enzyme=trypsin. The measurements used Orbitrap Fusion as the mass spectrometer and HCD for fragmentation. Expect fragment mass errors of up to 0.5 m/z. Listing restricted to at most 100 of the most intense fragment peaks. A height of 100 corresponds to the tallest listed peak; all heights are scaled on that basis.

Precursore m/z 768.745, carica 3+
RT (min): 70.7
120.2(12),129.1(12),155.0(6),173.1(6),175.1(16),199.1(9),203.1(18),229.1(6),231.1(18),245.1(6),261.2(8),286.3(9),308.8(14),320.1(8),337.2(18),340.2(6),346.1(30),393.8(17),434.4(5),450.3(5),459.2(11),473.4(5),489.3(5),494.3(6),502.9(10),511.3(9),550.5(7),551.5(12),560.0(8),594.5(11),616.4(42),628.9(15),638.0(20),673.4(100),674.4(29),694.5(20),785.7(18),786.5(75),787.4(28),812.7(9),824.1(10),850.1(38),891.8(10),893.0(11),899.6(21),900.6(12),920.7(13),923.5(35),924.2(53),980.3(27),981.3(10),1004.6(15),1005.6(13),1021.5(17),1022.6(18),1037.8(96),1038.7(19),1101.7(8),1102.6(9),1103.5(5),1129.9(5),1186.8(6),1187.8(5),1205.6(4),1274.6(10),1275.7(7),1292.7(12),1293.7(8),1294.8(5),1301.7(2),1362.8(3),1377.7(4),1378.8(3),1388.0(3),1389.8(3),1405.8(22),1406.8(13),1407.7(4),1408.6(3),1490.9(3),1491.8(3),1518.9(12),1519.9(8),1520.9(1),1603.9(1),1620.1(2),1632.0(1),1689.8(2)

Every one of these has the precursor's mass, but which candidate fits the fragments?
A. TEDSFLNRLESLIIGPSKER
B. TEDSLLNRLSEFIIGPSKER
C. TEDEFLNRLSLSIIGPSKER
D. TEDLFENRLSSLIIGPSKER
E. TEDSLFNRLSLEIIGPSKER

D; TEDLFENRLSSLIIGPSKER. The b and y ions that match come to 21 for A, 19 for B, 25 for C, 29 for D and 18 for E.

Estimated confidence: near certain, 99%
Fragment matches: 120.2 is imm F, 175.1 is y1+, 203.1 is a2+, 231.1 is b2+, 308.8 is y5++, 337.2 is y6++, 346.1 is b3+, 393.8 is y7++, 450.3 is y8++, 459.2 is b4+, 550.5 is y10++, 560.0 is b9++, 616.4 is y5+, 638.0 is b11-H2O++, 673.4 is y6+, 674.4 is y6+ 13C, 694.5 is b12-H2O++, 785.7 is y14++, 786.5 is y7+, 787.4 is y7+ 13C, 850.1 is y15++, 899.6 is y8+, 900.6 is y8+ 13C, 923.5 is y16++, 980.3 is y17++, 1037.8 is y18++, 1186.8 is y11+, 1187.8 is y11+ 13C, 1205.6 is b10+, 1274.6 is b11-H2O+, 1275.7 is b11-H2O+ 13C, 1292.7 is b11+, 1293.7 is b11+ 13C, 1405.8 is b12+, 1406.8 is b12+ 13C, 1518.9 is b13+, 1519.9 is b13+ 13C, 1632.0 is b14+